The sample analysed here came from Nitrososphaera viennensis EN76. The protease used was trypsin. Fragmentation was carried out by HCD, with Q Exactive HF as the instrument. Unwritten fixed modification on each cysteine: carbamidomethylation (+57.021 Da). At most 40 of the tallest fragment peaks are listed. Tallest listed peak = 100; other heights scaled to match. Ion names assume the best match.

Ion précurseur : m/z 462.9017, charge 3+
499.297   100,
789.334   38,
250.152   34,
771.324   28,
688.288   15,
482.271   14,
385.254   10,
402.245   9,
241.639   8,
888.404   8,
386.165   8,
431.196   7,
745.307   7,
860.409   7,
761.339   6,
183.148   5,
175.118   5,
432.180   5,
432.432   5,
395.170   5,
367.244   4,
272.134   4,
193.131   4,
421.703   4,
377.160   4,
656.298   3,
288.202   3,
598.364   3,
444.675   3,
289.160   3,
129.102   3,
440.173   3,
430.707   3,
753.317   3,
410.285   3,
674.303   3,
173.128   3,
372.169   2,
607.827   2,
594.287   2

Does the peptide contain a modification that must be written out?
Yes. Mods: deamidation on N1.

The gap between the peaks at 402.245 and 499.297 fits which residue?
A difference of 97.052 is observed; it matches proline (P), residue mass 97.053.

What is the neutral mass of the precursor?
The value is 1385.683 Da, the product of (m/z − 1.00728) and 3.

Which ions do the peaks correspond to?
m/z 289.16: y2 +RN
m/z 402.25: y3 +I
m/z 499.30: y4 +P
m/z 250.15: y4++
m/z 598.36: y5 +V
m/z 607.83: y10++
m/z 688.29: b6
m/z 789.33: b7 +T
m/z 395.17: b7++
m/z 888.40: b8 +V
m/z 272.13: y2-NH3
m/z 482.27: y4-NH3
m/z 241.64: y4-NH3++
m/z 771.32: b7-H2O
m/z 386.17: b7-H2O++
m/z 761.34: a7
m/z 860.41: a8
m/z 367.24: internal PIR

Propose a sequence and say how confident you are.
- N(deam)GTREETVPIRN - confident

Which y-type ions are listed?
y2, y3, y4, y5 and y10.